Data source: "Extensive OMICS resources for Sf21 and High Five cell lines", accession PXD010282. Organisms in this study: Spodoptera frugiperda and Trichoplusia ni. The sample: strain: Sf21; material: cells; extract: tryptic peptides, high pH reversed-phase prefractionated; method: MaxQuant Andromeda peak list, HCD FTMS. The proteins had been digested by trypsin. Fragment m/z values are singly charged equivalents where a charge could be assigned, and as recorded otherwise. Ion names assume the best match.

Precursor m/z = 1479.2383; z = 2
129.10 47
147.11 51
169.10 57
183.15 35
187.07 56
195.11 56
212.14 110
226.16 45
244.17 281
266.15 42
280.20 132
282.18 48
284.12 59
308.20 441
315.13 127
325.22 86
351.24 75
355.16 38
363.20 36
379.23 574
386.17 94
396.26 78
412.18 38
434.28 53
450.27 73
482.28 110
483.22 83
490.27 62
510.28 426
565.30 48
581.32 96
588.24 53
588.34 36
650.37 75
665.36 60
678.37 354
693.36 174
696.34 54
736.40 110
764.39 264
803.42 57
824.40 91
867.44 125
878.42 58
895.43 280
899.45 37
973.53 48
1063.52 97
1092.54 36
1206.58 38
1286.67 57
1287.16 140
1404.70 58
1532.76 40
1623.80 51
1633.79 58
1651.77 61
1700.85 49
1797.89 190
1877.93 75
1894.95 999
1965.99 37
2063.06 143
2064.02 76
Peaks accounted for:
mz,ion
147.11,y1
244.17,y2
588.34,y6
803.42,y8
973.53,y10
1404.70,y14
1532.76,y16
1700.85,y18
1797.89,y19
899.45,y19^2
1894.95,y20
1965.99,y21
2063.06,y22
1286.67,y27^2
187.07,b2
315.13,b3
386.17,b4
483.22,b5
693.36,b7
764.39,b8
895.43,b9
1063.52,b11
129.10,y1-H2O
226.16,y2-H2O
1877.93,y20-NH3
878.42,b9-NH3
1623.80,b18-NH3
665.36,a7
736.40,a8
867.44,a9
169.10,AP internal
195.11,PP internal
266.15,APP internal
282.18,PIA internal
308.20,PPI internal
363.20,PAPP internal
379.23,APPI internal
510.28,PPIAM internal
581.32,PIAMPA internal
Candidate peptides:
- GEQAPPIAMPAPPPAGASENTGLNTGSSIPK | confident, 99%
PTMs: none
Chemical formula: C127H205N35O44S
Monoisotopic mass: 2956.4600 Da
Mass error: +0.7 ppm
Explained intensity: 73%
Bond coverage: 18 of 30
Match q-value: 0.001
Species: Spodoptera frugiperda